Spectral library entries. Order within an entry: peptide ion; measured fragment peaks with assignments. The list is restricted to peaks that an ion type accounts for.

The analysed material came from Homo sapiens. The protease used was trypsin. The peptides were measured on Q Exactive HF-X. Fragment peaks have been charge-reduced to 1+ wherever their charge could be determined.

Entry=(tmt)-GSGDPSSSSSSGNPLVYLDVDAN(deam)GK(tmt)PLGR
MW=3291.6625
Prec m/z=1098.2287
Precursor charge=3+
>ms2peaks
(856.557, 100) y6
(546.272, 60) b4
(1042.620, 32) y8
(3292.672, 26) p
(1336.580, 26) b13
(1647.892, 19) y13
(1256.716, 18) y10
(971.583, 12) y7
(1371.741, 11) y11
(442.277, 9) y4
(230.170, 9) tag ion
(1957.094, 8) y16
(1484.828, 8) y12
(730.358, 8) b6
(1433.634, 7) b14
(211.144, 7) internal-PL
(1746.959, 7) y14
(183.149, 7) internal-PL-CO
(1157.649, 7) y9
(1546.717, 7) b15
(2747.400, 6) y25
(973.444, 5) b9-H2O
(904.422, 5) b8
(799.379, 5) b7-H2O
(1060.474, 5) b10-H2O
(1318.562, 5) b13-H2O
(310.212, 5) internal-PLV
(817.389, 5) b7
(1222.539, 5) b12
(991.452, 4) b9
(886.410, 4) b8-H2O
(1078.485, 4) b10
(1529.694, 3) b15-NH3
(1645.781, 3) b16
(415.287, 3) internal-GK(tmt)
(839.530, 3) y6-NH3
$$$$
Certainty: 99%

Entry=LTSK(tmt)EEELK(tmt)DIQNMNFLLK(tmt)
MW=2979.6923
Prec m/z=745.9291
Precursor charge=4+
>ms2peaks
(489.360, 100) y2
(376.276, 78) y1
(1631.928, 77) b10
(230.170, 47) tag ion
(602.444, 41) y3
(1987.110, 28) b13
(120.081, 26) immonium F
(1873.071, 23) b12
(1745.011, 18) b11
(2232.194, 17) b15
(749.513, 15) y4
(863.556, 14) y5
(1516.901, 14) b9
(1613.917, 9) b10-H2O
(246.091, 8) internal-NM
(1845.075, 7) a12
(473.292, 7) internal-K(tmt)D
(445.299, 6) internal-SK(tmt)
(586.377, 6) internal-LK(tmt)D
(215.139, 5) b2
(104.053, 5) immonium M
(234.124, 5) internal-NF-CO
(715.423, 4) internal-ELK(tmt)D
(546.345, 4) internal-TSK(tmt)
(187.144, 4) a2
(262.119, 4) internal-NF
$$$$
Certainty: 99%

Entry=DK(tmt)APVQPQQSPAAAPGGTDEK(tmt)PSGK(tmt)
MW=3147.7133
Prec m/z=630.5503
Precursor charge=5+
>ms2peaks
(1530.854, 100) y11
(1433.802, 31) y10
(868.510, 30) b6
(617.383, 25) y4
(544.330, 25) b3
(226.119, 17) internal-QP
(230.170, 17) tag ion
(1103.683, 16) y6
(740.451, 12) b5
(1308.712, 11) b10
(1376.782, 10) y9
(974.641, 10) y5
(473.292, 10) b2
(354.177, 10) internal-QPQ
(1512.843, 9) y11-H2O
(1601.893, 7) y12
(1218.710, 7) y7
(1841.021, 7) y15
(441.209, 6) internal-PQQS
(641.382, 6) b4
(240.134, 6) internal-PAA
$$$$
Certainty: 98%

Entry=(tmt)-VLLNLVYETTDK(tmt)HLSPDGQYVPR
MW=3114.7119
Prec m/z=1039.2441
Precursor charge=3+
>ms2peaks
(3115.719, 100) p
(719.384, 27) y6
(1625.895, 26) y12
(230.170, 25) tag ion
(442.322, 13) b2
(329.238, 13) b1
(782.534, 11) b5
(272.172, 11) y2
(669.449, 11) b4
(1018.496, 11) y9
(881.601, 8) b6
(555.406, 8) b3
(931.461, 8) y8
(301.244, 8) a1
(1985.146, 8) b13
(1131.576, 6) y10
(2787.496, 5) y22
(1490.827, 5) b11
(1848.092, 5) b12
(1268.637, 4) y11
(136.076, 3) immonium Y
(175.119, 3) y1
(255.145, 3) y2-NH3
(1118.070, 2) y17^2+
(228.134, 2) internal-LN
$$$$
Certainty: 99%